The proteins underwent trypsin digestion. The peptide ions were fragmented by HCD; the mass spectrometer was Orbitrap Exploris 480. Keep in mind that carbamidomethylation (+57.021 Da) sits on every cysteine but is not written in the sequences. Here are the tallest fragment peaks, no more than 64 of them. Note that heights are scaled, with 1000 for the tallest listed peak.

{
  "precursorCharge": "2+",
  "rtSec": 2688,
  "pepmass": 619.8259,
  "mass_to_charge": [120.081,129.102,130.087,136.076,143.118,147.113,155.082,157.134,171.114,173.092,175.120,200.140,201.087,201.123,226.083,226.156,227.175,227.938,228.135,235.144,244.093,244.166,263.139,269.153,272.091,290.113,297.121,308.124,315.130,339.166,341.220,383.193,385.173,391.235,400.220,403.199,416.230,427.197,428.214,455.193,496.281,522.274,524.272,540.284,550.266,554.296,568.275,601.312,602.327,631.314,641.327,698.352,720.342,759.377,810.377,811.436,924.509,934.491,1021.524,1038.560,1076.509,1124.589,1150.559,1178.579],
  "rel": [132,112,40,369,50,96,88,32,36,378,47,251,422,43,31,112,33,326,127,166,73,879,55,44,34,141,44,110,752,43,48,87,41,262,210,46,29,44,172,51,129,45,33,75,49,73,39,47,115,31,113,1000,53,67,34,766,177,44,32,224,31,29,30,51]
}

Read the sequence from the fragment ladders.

Precursor m/z = 619.8259, charge = 2+, neutral mass = 1237.637 Da.

We read the y series from the C-terminus, starting from water plus a proton (19.018):
y1 147.113: +128.095 = K
y2 244.166: +97.053 = P
y3 391.235: +147.069 = F
y4 554.296: +163.061 = Y
y5 641.327: +87.031 = S
y6 698.352: +57.025 = G
y7 811.436: +113.084 = L/I
y8 924.509: +113.073 = L/I
y9 1038.560: +114.051 = N
Step from the final y ion to the whole peptide (MH+): 200.08 = a gap that fits A + E (order open)

b series | from N-terminus | start H+ (1.007):
b2 201.087: +200.080 = a gap that fits A + E (order open)
b3 315.130: +114.043 = N
b4 428.214: +113.084 = L/I

Sequence with mass gaps: <200.080>NLLGSYFPK. I and L are not distinguished.

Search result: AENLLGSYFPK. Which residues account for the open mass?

200.080 = AE (calculated 200.080)
Calculated mass 1237.634 Da; observed 1237.637 Da.

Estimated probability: 0.99
Peak labels: 120.081 is imm F | 129.102 is y1-H2O | 130.087 is y1-NH3 | 136.076 is imm Y | 143.118 is internal LG-CO | 147.113 is y1 | 171.114 is internal LG | 173.092 is a2 | 200.140 is internal NL-CO | 201.087 is b2 | 226.083 is internal EN-H2O | 226.156 is y2-H2O | 227.175 is internal LL | 228.135 is internal NL | 244.093 is internal EN | 244.166 is y2 | 290.113 is internal GSY-H2O | 297.121 is b3-H2O | 308.124 is internal GSY | 315.130 is b3 | 341.220 is internal NLL | 391.235 is y3 | 400.220 is a4 | 428.214 is b4 | 455.193 is internal GSYF | 524.272 is b5-NH3 | 554.296 is y4 | 641.327 is y5 | 698.352 is y6 | 811.436 is y7 | 924.509 is y8 | 1038.560 is y9